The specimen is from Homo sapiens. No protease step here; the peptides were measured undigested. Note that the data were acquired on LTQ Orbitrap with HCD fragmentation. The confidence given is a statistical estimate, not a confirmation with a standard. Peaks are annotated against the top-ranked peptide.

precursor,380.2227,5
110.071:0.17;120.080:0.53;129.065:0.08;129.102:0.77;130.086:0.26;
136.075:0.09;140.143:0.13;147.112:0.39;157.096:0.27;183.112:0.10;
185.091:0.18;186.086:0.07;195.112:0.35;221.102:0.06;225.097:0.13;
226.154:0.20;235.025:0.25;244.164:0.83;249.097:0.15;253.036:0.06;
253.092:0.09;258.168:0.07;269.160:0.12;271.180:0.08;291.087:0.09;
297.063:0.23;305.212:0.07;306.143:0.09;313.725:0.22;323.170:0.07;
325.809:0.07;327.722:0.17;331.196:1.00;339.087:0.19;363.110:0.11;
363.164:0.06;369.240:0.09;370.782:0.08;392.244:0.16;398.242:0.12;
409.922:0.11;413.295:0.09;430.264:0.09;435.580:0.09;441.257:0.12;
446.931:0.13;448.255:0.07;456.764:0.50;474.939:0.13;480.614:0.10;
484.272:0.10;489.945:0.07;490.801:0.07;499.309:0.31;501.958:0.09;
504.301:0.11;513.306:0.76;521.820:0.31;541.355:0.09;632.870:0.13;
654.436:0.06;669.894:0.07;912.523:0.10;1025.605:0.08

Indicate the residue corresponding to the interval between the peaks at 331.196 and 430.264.
They sit 99.068 apart, and that matches valine (V) (residue mass 99.068).

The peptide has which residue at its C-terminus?
Lysine, written K.

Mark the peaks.
- y1, 147.11
- y2, 244.16
- y3, 331.20
- y4, 430.26
- b3, 413.30
- b4, 541.36
- b4++, 271.18
- b5, 654.44
- b5++, 327.72
- b6++, 392.24
- b7, 912.52
- b7++, 456.76
- b8, 1025.61
- b8++, 513.31
- b11++, 669.89
- b11+++, 446.93
- b12+++, 489.95
- y1-H2O, 129.10
- y1-NH3, 130.09
- y2-H2O, 226.15
- y3-H2O++, 157.10
- b7-NH3++, 448.26
- b8-H2O++, 504.30
- int. SP, 185.09
- int. GQ, 186.09

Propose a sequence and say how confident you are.
RKKQIEELKGQEVSPK - very strong, 99%

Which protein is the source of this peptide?
Ubiquitin carboxyl-terminal hydrolase isozyme L1 (UCHL1, P09936), residues 63 to 78.

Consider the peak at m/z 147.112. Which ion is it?
The signal at m/z 147.112 is annotated y1: the last residue (K), charge 1+.

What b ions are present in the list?
b3, b4, b5, b6, b7, b8, b11 and b12.